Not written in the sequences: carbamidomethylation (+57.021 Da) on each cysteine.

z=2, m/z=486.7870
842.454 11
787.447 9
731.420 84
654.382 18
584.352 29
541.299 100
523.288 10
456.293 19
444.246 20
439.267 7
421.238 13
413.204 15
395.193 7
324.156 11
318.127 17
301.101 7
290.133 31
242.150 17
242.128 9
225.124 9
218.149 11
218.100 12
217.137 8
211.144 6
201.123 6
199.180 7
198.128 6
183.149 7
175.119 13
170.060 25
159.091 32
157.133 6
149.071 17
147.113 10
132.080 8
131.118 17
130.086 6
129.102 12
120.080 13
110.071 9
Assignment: IQFGAPLAR
Chance of being right: 99%
Next best: none
Modified residues: none; Formula: C45H73N13O11; Theoretical neutral mass: 971.5553 Da; Error: +4.3 ppm; Matched intensity: 30%; Backbone bonds with an ion: 4 of 8; Organism: Zalophus californianus; Measured neutral mass: 971.559 Da; Order taken from the database: I1-Q2, G4-A5, P6-A8
Assignments:
m/z 120.08: immonium F
m/z 175.12: y1
m/z 225.12: b2-NH3
m/z 242.15: b2
m/z 439.27: y4-NH3
m/z 456.29: y4
m/z 584.35: y6
m/z 731.42: y7
m/z 842.45: y8-NH3

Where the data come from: Material from Zalophus californianus was analysed. Digest: trypsin. The mass spectrometer used for acquisition was Orbitrap Fusion Lumos.